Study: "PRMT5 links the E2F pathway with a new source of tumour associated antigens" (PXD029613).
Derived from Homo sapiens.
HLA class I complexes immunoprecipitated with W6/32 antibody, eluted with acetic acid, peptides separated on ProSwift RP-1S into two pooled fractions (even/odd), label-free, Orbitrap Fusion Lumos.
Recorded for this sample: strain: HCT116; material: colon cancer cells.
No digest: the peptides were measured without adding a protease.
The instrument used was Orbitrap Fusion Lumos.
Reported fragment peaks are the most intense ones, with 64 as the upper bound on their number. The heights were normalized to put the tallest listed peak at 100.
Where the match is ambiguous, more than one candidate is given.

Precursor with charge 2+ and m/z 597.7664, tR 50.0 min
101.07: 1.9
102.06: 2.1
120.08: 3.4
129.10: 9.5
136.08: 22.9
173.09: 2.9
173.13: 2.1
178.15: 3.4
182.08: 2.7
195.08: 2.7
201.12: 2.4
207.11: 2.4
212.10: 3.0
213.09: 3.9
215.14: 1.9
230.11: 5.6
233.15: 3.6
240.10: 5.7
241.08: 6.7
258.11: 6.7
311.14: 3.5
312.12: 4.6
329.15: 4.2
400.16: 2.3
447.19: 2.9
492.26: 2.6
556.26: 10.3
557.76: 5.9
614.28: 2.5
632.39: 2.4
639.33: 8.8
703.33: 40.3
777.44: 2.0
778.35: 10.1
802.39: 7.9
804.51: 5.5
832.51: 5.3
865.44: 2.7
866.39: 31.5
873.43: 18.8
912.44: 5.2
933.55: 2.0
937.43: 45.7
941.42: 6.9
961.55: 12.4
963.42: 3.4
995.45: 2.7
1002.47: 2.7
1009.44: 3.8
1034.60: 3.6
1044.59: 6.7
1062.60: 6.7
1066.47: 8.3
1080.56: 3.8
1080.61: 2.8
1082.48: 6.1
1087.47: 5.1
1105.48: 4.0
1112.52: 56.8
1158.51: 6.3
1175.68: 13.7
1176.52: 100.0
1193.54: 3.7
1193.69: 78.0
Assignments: y3+ at 400.16; y4+ at 556.26; y5+ at 703.33; y6+ at 866.39; y7+ at 937.43; y8+ at 1066.47; b2+ at 258.11; b3+ at 329.15; b8+ at 1105.48; y2-CH4SO+ at 173.09; y4-CH4SO+ at 492.26; y5-CH4SO+ at 639.33; y6-CH4SO+ at 802.39; y7-CH4SO+ at 873.43; y8-CH4SO+ at 1002.47; b2-H2O+ at 240.10; b2-NH3+ at 241.08; b3-H2O+ at 311.14; b3-NH3+ at 312.12; b6-NH3+ at 778.35; b7-NH3+ at 941.42; b8-H2O+ at 1087.47; a1+ at 101.07; a2+ at 230.11; int FRYM(ox) at 614.28; E immonium at 102.06; F immonium at 120.08; Y immonium at 136.08
Putative peptide: QEAYFRYM(ox)A (confidence 99%)
Error: +0.6 ppm
Bond coverage: 7 of 8
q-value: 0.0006
Protein: ATP-dependent RNA helicase DDX42 (DDX42, Q86XP3)
Organism: Homo sapiens